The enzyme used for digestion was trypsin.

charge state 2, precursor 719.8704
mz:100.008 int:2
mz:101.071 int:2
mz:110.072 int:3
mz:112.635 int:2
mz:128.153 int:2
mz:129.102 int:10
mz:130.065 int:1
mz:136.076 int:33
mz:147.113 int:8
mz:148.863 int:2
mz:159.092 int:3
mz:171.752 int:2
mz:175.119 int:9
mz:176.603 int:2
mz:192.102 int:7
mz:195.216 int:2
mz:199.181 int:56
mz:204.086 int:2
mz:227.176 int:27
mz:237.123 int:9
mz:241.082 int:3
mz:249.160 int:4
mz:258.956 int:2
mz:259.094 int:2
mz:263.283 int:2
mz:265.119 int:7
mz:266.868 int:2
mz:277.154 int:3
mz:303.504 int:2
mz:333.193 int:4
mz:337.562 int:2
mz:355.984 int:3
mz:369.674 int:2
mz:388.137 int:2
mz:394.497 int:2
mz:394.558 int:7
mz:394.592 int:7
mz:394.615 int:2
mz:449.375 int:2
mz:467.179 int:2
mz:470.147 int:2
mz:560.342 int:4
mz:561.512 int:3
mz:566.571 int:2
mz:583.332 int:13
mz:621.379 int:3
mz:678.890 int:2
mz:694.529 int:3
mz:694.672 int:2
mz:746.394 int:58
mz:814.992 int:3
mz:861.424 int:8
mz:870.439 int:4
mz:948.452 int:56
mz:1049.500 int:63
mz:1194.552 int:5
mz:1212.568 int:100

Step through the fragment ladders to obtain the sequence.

The 2+ precursor ion, m/z 719.8704, has neutral mass 1437.726 Da.

Starting from water plus a proton (19.018), the y series reads from the C-terminus:
y1 175.119: +156.101 = R
y ion 583.332: +408.213 = a gap (residues unknown)
y ion 746.394: +163.062 = Y
y ion 861.424: +115.030 = D
y ion 948.452: +87.028 = S
y ion 1049.500: +101.048 = T
y ion 1212.568: +163.068 = Y
What remains between the final y ion and the whole peptide (MH+)? 226.17 = maybe L/I + L/I

The steps fix [226.17]YTSDY[408.213]R, where a mass stands for residues that they leave open.

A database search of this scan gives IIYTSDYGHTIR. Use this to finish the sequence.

- II: calculated 226.168, observed 226.17
- GHTI: calculated 408.212, observed 408.213
Calculated mass 1437.725 Da; observed 1437.726 Da.

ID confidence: almost certain
Peak identities: {"y1": 175.119, "y5": 583.332, "y6": 746.394, "y7": 861.424, "y8": 948.452, "y9": 1049.500, "y10": 1212.568, "b2": 227.176, "y10-H2O": 1194.552, "a2": 199.181, "int YT-CO": 237.123, "int IY-CO": 249.160, "int YT": 265.119, "int IY": 277.154, "int YTSD": 467.179, "imm. H": 110.072, "imm. Y": 136.076}